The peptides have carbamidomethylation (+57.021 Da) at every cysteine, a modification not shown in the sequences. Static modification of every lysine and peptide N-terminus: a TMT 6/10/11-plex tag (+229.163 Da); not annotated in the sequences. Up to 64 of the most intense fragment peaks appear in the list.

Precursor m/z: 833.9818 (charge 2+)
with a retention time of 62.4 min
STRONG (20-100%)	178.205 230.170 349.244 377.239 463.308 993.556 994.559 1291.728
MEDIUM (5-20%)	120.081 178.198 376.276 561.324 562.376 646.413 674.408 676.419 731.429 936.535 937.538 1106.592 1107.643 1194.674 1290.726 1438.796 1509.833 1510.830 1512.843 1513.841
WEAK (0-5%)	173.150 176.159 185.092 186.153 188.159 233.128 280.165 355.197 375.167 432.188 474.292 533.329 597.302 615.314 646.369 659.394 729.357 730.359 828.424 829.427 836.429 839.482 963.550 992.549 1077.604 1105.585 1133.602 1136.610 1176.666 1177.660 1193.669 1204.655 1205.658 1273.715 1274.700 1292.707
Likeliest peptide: FPSLGPYNVSK, 99%
Modified residues: only the fixed ones | Formula: C73[13C]8H125N15[15N]2O20 | Monoisotopic mass: 1665.9496 Da | Error: -0.3 ppm | Explained intensity: 58% | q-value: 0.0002 | Protein match: Dehydrogenase/reductase SDR family member 4 (Dhrs4, Q99LB2)
Matched peaks:
| m/z | ion |
|---|---|
| 120.081 | Imm-F |
| 230.170 | whole tag |
| 349.244 | a1 |
| 355.197 | internal-PSLG |
| 375.167 | internal-PYN |
| 376.276 | y1 |
| 377.239 | b1 |
| 432.188 | internal-GPYN |
| 463.308 | y2 |
| 474.292 | b2 |
| 533.329 | a3 |
| 561.324 | b3 |
| 562.376 | y3 |
| 615.314 | internal-PSLGPY |
| 646.413 | a4 |
| 659.394 | y4-NH3 |
| 674.408 | b4 |
| 676.419 | y4 |
| 731.429 | b5 |
| 839.482 | y5 |
| 936.535 | y6 |
| 993.556 | y7 |
| 1105.585 | b8 |
| 1176.666 | a9 |
| 1177.660 | a9 isotope |
| 1193.669 | y9 |
| 1204.655 | b9 |
| 1290.726 | y10 |

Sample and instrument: The sample is from Mus musculus. Sample conditions: run type: fraction series; material: liver; genotype: Hlcs floxed; time: 24 h fasted; tmt mix: eGFP-injected control and iCre-injected Hlcs liver knockout; fraction: 12. The protease here was trypsin. How were the spectra acquired? On Orbitrap Fusion Lumos, using HCD.